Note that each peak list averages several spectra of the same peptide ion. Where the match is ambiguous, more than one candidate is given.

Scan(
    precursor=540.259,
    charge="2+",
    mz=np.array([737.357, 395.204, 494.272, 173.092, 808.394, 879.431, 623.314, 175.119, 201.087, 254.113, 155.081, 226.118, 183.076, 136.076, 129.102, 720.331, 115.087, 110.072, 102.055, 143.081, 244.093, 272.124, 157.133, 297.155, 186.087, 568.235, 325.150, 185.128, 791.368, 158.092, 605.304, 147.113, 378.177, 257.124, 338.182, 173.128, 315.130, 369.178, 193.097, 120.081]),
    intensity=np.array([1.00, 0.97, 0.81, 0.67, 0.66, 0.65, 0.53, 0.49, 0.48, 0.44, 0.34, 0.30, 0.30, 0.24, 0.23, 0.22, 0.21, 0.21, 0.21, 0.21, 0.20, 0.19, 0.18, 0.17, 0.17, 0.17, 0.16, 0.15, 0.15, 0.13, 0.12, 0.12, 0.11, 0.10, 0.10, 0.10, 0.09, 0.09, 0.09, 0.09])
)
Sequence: EAAANEVGYR [99%]
Formula: C45H70N14O17 | Intensity explained: 83% | Bonds covered: 8 of 9 | Taxon: Escherichia coli | Order not shown by the fragments: E1-A2
Peaks accounted for:
ion	m/z
a1	102.055
internal AA-CO	115.087
imm. Y	136.076
internal AA	143.081
y1-NH3	158.092
a2	173.092
y1	175.119
b2-H2O	183.076
internal AN	186.087
b2	201.087
internal NE	244.093
b3-H2O	254.113
internal AAN	257.124
b3	272.124
internal ANE	315.130
b4-H2O	325.150
y2	338.182
y6 2+	369.178
y3-NH3	378.177
y3	395.204
y4	494.272
b6-H2O	568.235
y5-H2O	605.304
y5	623.314
y6-NH3	720.331
y6	737.357
y7-NH3	791.368
y7	808.394
y8	879.431

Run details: Species sampled: Escherichia coli. Peptide fragmentation: HCD.